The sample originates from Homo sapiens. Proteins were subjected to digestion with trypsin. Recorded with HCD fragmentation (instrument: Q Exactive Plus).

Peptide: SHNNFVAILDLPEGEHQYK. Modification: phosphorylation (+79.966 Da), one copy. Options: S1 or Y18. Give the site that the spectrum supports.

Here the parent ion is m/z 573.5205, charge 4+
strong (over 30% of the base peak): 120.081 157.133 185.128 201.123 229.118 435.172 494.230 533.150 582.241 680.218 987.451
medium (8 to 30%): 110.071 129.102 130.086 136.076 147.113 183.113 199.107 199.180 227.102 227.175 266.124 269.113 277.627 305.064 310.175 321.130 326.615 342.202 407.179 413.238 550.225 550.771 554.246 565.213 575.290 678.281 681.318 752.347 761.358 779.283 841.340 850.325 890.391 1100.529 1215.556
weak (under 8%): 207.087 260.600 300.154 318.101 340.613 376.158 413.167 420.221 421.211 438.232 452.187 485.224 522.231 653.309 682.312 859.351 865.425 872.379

S1 bears the modification, and the peptide is S[+79.9663]HNNFVAILDLPEGEHQYK. A fit to y8^2 at 494.230, b5 at 680.218 and y8 at 987.451 is obtained with S1 and not with Y18.

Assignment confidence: high
Ion assignments: 110.071 is immonium H, 120.081 is immonium F, 129.102 is y1-18, 130.086 is y1-17, 136.076 is immonium Y, 147.113 is y1, 157.133 is internal AI-28, 185.128 is internal AI, 199.107 is internal PE-28, 199.180 is internal IL-28, 201.123 is internal LD-28, 207.087 is b2-98, 227.102 is internal PE, 227.175 is internal IL, 229.118 is internal LD, 266.124 is internal HQ, 305.064 is b2, 310.175 is y2, 321.130 is b3-98, 340.613 is b5^2, 342.202 is internal ILD, 376.158 is internal NNF, 413.167 is internal PEGE, 413.238 is internal AILD, 420.221 is y3-18, 421.211 is y3-17, 435.172 is b4-98, 438.232 is y3, 452.187 is internal GEHQ, 485.224 is y8-18^2, 494.230 is y8^2, 533.150 is b4, 550.225 is internal PEGEH, 550.771 is y9^2, 575.290 is y4, 582.241 is b5-98, 678.281 is internal PEGEHQ, 680.218 is b5, 681.318 is b6-98, 752.347 is b7-98, 761.358 is y6, 779.283 is b6, 850.325 is b7, 865.425 is b8-98, 872.379 is y7-18, 890.391 is y7, 987.451 is y8, 1100.529 is y9, 1215.556 is y10